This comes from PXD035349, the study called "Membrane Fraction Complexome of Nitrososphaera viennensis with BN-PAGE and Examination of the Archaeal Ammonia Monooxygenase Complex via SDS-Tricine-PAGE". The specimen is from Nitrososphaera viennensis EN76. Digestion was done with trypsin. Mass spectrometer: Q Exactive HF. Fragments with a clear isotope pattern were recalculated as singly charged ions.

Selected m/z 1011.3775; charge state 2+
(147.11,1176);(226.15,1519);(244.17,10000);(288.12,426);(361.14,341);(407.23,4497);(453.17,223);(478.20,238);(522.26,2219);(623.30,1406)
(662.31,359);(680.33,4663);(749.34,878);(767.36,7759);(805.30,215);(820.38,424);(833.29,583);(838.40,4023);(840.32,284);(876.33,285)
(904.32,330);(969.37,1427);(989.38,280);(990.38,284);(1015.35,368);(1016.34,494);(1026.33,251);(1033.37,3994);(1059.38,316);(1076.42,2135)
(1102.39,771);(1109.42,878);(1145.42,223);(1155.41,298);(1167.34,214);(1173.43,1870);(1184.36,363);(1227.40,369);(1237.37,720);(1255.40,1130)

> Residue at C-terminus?
The residue is lysine (K).

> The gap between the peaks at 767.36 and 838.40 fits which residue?
The peaks are 71.04 apart, matching alanine (A) with residue mass 71.04.

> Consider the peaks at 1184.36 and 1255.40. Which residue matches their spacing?
The separation is 71.04, consistent with alanine (A) at residue mass 71.04.

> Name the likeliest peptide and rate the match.
DNM[Oxidation]GFDHAEC[Trioxidation]ASGTDYPK 90%

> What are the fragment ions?
y2	244.17
y7	767.36
y6	680.33
y3	407.23
y8	838.40
b9	1033.37
y4	522.26
y2-H2O	226.15
b9-CH4SO	969.37
y5	623.30
y1	147.11
b11	1255.40
y7-H2O	749.34
b7	833.29
b9-NH3	1016.34
y8-H2O	820.38
a11	1227.40
b9-H2O	1015.35
b10	1184.36
y6-H2O	662.31
int(SGTD)	361.14
b8	904.32
a8	876.33
y9 iso1	990.38
y9	989.38
int(DHAE)	453.17
a7	805.30
b10-NH3	1167.34